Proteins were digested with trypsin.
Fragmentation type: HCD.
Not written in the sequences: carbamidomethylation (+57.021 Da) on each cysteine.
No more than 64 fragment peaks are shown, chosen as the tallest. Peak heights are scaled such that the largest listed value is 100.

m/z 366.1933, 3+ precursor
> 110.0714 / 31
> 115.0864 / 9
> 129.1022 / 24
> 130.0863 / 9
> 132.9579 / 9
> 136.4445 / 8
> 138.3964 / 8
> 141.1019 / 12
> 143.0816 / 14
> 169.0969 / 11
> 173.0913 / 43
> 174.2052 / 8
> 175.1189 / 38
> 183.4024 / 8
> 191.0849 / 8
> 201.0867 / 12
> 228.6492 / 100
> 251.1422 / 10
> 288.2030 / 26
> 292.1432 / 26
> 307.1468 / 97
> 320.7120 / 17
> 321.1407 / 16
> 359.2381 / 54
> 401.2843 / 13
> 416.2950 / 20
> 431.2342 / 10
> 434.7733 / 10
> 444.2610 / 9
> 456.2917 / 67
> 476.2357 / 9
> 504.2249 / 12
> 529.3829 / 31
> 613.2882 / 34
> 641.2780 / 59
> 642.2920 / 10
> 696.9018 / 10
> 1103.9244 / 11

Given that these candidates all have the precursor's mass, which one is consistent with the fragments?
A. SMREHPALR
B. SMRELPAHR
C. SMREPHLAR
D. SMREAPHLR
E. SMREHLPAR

SMREHPALR (A).

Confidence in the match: 0.99
Identified fragments: y1 (175.12) | y2 (288.20) | y3 (359.24) | y4 (456.29) | y4^2 (228.65) | b4 (504.22) | b5 (641.28) | b5^2 (321.14) | y7-NH3^2 (431.23) | a2 (191.08) | a5 (613.29) | internal PA-CO (141.10) | internal PA (169.10) | imm. H (110.07)